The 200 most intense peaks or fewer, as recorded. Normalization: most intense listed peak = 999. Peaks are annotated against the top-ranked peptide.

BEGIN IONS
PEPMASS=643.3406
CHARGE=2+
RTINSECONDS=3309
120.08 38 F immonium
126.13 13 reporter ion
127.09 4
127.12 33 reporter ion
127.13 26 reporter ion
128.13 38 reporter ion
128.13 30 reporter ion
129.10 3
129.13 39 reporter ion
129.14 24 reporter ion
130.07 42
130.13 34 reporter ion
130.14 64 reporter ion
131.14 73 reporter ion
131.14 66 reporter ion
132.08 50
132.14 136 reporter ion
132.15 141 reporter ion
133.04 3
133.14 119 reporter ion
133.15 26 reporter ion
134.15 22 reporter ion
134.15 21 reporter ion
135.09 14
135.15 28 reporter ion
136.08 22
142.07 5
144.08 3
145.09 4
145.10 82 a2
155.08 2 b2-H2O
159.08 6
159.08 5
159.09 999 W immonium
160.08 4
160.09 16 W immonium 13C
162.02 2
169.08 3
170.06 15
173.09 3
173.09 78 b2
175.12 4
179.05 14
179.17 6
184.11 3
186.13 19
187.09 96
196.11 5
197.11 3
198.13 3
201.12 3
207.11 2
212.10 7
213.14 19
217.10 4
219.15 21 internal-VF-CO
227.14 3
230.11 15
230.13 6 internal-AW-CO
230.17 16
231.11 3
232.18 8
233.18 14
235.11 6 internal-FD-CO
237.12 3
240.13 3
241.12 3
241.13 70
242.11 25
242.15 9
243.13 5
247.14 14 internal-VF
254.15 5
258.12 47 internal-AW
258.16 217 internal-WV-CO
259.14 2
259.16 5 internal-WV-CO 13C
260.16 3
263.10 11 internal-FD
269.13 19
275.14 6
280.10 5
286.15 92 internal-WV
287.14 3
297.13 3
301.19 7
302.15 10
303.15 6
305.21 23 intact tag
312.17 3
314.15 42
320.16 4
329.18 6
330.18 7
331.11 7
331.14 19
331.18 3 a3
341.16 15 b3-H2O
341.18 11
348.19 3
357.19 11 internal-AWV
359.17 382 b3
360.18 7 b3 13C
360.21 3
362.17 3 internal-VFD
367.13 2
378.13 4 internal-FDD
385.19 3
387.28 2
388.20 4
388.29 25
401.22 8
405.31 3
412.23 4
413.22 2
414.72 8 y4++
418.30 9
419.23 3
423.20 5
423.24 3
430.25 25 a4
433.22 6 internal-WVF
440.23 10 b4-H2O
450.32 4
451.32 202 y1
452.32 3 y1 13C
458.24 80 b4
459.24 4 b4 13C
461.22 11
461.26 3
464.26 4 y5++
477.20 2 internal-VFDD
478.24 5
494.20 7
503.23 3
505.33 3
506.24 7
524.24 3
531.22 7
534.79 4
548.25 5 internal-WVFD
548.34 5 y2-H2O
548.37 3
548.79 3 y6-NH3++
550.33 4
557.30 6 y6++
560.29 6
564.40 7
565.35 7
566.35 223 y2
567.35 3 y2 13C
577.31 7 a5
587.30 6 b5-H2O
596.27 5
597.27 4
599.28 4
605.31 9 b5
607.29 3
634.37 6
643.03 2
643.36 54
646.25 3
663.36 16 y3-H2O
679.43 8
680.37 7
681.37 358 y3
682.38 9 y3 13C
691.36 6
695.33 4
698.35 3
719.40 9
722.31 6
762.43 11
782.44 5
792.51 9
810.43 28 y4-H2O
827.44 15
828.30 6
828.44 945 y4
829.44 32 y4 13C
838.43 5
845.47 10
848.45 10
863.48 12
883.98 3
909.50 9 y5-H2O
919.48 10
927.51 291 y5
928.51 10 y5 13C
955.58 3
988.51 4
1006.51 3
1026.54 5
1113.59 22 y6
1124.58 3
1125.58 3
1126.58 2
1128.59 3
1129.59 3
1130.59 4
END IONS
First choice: TAWVFDDK[+304.2071]
Assignment confidence: very strong
Could also be: none
Precursor error: -0.7 ppm | Matched intensity: 82% | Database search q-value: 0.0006 | Species: Mus musculus | Residues whose order the peaks leave open: T1-A2

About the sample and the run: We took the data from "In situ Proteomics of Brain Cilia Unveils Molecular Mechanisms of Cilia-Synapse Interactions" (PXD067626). Sample: Mus musculus. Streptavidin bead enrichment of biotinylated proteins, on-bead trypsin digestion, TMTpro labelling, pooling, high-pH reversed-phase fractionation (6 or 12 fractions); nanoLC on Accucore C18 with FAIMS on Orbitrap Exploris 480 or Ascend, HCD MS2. Recorded for this sample: extract: streptavidin-enriched biotinylated proteins; fraction: fraction 4. Cleavage enzyme: trypsin. Precursors were fragmented using HCD.